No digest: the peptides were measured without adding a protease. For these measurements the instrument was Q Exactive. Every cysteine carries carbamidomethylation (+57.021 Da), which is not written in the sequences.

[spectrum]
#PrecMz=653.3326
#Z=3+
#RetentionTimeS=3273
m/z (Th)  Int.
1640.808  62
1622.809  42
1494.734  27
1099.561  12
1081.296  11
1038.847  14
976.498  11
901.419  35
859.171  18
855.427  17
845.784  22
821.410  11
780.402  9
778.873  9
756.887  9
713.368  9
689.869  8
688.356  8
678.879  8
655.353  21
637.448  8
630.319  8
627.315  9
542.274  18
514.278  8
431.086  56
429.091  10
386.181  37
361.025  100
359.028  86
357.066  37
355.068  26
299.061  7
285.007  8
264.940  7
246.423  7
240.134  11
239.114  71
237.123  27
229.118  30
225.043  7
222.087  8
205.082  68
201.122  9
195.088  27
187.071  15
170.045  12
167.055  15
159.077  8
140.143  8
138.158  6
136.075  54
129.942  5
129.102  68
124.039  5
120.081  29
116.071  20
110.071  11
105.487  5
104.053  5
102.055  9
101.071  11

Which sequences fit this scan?
THFGVLMDLPRSASQLDA
Confidence in the match: 0.99
Other candidates: nothing close

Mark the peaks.
  101.071 imm. Q
  104.053 imm. M
  110.071 imm. H
  120.081 imm. F
  187.071 y(2)-H2O+
  205.082 y(2)+
  239.114 b(2)+
  386.181 b(3)+
  514.278 a(5)+
  542.274 b(5)+
  655.353 b(6)+
  713.368 b(13)++
  756.887 b(14)++
  901.419 b(8)+
  1494.734 b(14)-H2O+
  1622.809 b(15)-H2O+
  1640.808 b(15)+

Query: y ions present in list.
y2.

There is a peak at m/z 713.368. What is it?
For m/z 713.368, the assignment is b(13)++: the first 13 residues (THFGVLMDLPRSA), charge 2+.